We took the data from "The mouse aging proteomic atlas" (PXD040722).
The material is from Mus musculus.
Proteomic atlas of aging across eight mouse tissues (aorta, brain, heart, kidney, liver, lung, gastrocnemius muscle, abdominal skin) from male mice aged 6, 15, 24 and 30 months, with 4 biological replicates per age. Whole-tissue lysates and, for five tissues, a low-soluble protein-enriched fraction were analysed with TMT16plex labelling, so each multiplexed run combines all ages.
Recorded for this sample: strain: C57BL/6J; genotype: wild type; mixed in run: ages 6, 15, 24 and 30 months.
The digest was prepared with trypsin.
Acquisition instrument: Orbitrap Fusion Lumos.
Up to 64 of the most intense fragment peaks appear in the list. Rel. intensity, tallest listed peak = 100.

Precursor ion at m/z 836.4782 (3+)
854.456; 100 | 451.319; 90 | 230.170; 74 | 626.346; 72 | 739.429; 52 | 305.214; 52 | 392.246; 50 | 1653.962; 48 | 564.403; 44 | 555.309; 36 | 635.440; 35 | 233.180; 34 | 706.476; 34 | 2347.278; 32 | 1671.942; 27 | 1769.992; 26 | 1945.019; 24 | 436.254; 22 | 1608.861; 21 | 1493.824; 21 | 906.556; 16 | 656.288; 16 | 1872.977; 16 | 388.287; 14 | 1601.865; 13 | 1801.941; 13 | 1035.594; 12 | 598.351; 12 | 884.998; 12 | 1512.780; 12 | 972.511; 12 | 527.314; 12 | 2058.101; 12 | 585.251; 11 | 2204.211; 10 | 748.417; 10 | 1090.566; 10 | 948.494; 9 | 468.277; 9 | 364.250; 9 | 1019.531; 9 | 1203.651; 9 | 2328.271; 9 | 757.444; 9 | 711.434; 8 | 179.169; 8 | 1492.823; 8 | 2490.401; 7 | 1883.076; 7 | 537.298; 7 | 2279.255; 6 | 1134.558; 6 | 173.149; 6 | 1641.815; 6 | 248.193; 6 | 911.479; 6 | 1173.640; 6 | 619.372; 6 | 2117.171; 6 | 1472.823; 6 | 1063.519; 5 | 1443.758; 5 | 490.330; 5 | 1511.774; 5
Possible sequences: {"[+304.2071]-SYALN[+0.9840]GK[+304.2071]EEAEAALK[+304.2071]": "high, 99%"}
Modified residues: a TMTpro tag on the N-terminus, deamidation on N5, a TMTpro tag on K7 and a TMTpro tag on K15 | Calculated monoisotopic mass: 2506.4101 Da | Share of listed intensity explained: 61% | From protein: Regulator of microtubule dynamics protein 3 (Rmdn3, Q3UJU9) | Location: 300-314
Peak identities:
mz,ion
305.214,tag ion
364.250,a1+
392.246,b1+
451.319,y1+
490.330,int GK[+304.2071]
527.314,a2+
537.298,b2-H2O+
555.309,b2+
564.403,y2+
598.351,a3+
619.372,int GK[+304.2071]E
626.346,b3+
635.440,y3+
706.476,y4+
711.434,a4+
739.429,b4+
748.417,int GK[+304.2071]EE
854.456,b5+
884.998,y11++
906.556,y6+
911.479,b6+
972.511,b13++
1035.594,y7+
1472.823,b8+
1601.865,b9+
1653.962,y10+
1801.941,b11+
1872.977,b12+